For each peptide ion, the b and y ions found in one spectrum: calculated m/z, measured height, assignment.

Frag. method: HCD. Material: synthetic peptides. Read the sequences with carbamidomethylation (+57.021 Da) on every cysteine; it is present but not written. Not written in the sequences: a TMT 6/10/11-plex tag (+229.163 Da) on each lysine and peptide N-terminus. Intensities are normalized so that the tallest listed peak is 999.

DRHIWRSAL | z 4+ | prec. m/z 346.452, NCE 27
- {132.102, 190} y1
- {203.139, 20} y2
- {213.457, 60} b3+++
- {251.153, 150} b2++
- {313.178, 30} b5+++
- {319.682, 310} b3++
- {345.197, 90} b1
- {365.212, 729} b6+++
- {373.221, 20} y6++
- {376.224, 90} b4++
- {394.223, 999} b7+++
- {417.902, 659} b8+++
- {446.272, 210} y4
- {469.264, 40} b5++
- {501.298, 140} b2
- {590.831, 60} b7++
- {632.352, 220} y5
- {745.436, 20} y6

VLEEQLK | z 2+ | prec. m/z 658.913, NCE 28
- {329.239, 999} b1
- {376.276, 749} y1
- {442.323, 430} b2
- {489.360, 380} y2
- {571.365, 509} b3
- {617.418, 310} y3
- {700.408, 430} b4
- {746.461, 400} y4
- {828.466, 480} b5
- {875.504, 390} y5
- {941.551, 270} b6
- {988.588, 799} y6

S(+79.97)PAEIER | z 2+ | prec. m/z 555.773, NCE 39
- {175.119, 999} y1
- {304.162, 100} y2
- {397.169, 230} b1
- {417.246, 140} y3
- {546.288, 40} y4
- {565.258, 40} b3
- {617.325, 50} y5
- {694.301, 110} b4
- {714.378, 430} y6
- {807.385, 40} b5
- {936.428, 30} b6

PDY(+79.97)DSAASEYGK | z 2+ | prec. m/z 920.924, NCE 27
- {376.276, 200} y1
- {433.297, 410} y2
- {442.250, 949} b2
- {596.361, 470} y3
- {685.280, 80} b3
- {725.403, 110} y4
- {800.307, 999} b4
- {812.435, 290} y5
- {883.472, 250} y6
- {887.339, 90} b5
- {954.509, 120} y7
- {958.376, 130} b6
- {1029.413, 210} b7
- {1041.541, 839} y8
- {1156.568, 110} y9
- {1245.487, 150} b9
- {1399.598, 310} y10
- {1465.572, 90} b11

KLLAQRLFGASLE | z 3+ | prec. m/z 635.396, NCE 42
- {148.060, 999} y1
- {261.145, 509} y2
- {294.218, 545} b1++
- {348.177, 18} y3
- {350.760, 527} b2++
- {407.302, 509} b3++
- {442.820, 381} b4++
- {506.850, 327} b5++
- {584.900, 254} b6++
- {587.428, 272} b1
- {641.442, 54} b7++
- {700.512, 91} b2
- {714.976, 109} b8++
- {743.487, 472} b9++
- {779.006, 381} b10++
- {822.522, 345} b11++
- {884.633, 73} b4
- {892.489, 36} y8
- {1012.692, 36} b5
- {1020.547, 54} y9
- {1091.584, 200} y10
- {1204.668, 127} y11
- {1317.753, 127} y12

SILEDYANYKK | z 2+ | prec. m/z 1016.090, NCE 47
- {317.202, 999} b1
- {376.276, 190} y1
- {430.286, 420} b2
- {543.370, 200} b3
- {672.413, 120} b4
- {733.534, 60} y2
- {787.440, 390} b5
- {896.597, 40} y3
- {950.503, 60} b6
- {1021.540, 40} b7
- {1135.583, 30} b8
- {1244.740, 30} y6

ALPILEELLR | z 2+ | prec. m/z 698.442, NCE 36
- {175.119, 380} y1
- {288.203, 40} y2
- {301.207, 699} b1
- {401.287, 180} y3
- {414.291, 709} b2
- {491.800, 20} y8++
- {511.344, 30} b3
- {530.330, 200} y4
- {624.428, 280} b4
- {659.372, 40} y5
- {737.512, 210} b5
- {772.456, 80} y6
- {866.555, 190} b6
- {885.540, 60} y7
- {982.593, 999} y8
- {995.597, 320} b7
- {1095.677, 260} y9
- {1108.682, 140} b8
- {1221.766, 80} b9

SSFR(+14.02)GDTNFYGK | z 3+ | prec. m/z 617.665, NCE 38
- {298.684, 20} y3++
- {317.202, 100} b1
- {361.213, 40} b4++
- {376.276, 210} y1
- {389.724, 10} b5++
- {404.234, 150} b2
- {433.297, 999} y2
- {447.238, 649} b6++
- {497.761, 20} b7++
- {537.277, 20} y7++
- {551.303, 180} b3
- {554.783, 120} b8++
- {596.361, 490} y3
- {628.317, 70} b9++
- {709.849, 40} b10++
- {738.359, 60} b11++
- {743.429, 130} y4
- {767.896, 20} y11++
- {857.472, 50} y5
- {893.468, 40} b6
- {958.520, 90} y6
- {1108.558, 30} b8
- {1130.568, 40} y8

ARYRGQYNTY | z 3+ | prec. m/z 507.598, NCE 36
- {182.081, 896} y1
- {229.158, 103} b2++
- {283.129, 333} y2
- {301.207, 46} b1
- {388.740, 46} b4++
- {417.251, 299} b5++
- {481.280, 241} b6++
- {562.812, 425} b7++
- {619.833, 999} b8++
- {670.357, 69} b9++

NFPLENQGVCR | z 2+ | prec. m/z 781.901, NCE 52
- {175.119, 290} y1
- {335.150, 80} y2
- {344.213, 999} b1
- {434.218, 30} y3
- {491.282, 470} b2
- {588.334, 60} b3
- {619.298, 10} y5
- {701.418, 50} b4
- {733.341, 30} y6
- {830.461, 30} b5
- {944.504, 10} b6